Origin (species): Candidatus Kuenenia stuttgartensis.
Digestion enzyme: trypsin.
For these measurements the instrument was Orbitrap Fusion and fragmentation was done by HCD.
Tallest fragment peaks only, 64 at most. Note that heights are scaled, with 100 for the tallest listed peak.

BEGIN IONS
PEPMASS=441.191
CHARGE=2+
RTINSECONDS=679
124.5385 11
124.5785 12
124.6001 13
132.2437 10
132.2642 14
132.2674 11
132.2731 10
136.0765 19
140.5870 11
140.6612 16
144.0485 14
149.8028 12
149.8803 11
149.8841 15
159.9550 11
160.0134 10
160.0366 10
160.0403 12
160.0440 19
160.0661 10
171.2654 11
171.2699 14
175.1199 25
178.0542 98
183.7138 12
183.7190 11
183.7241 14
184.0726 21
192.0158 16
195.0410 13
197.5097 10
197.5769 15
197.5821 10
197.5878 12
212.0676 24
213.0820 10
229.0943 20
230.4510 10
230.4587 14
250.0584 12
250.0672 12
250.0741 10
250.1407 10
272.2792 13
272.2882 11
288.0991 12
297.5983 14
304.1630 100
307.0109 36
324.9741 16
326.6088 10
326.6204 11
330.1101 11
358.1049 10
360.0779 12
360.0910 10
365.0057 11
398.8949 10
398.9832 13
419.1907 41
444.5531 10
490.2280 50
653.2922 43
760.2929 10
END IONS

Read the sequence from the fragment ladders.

The precursor ion (m/z 441.191, charge 2+) has a neutral mass of 880.367 Da.

Reading from the C-terminal end, the y series starts at water plus a proton (19.018):
y1 175.1199: +156.1021 = R
y2 304.1630: +129.0431 = E
y3 419.1907: +115.0277 = D
y4 490.2280: +71.0373 = A
y5 653.2922: +163.0642 = Y
Gap between the last y ion and the whole peptide (MH+): 228.08 = a gap that may be M + P, or N + N (this step gives no order)

From these steps alone: [228.08 Da]YADER.

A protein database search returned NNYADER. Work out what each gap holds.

The gap of 228.08 is NN, calculated 228.086.
The peptide's calculated mass is 880.368 Da.

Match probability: 99%
Annotation:
136.0765,Imm-Y
175.1199,y1
212.0676,b2-NH3
229.0943,b2
304.1630,y2
419.1907,y3
490.2280,y4
653.2922,y5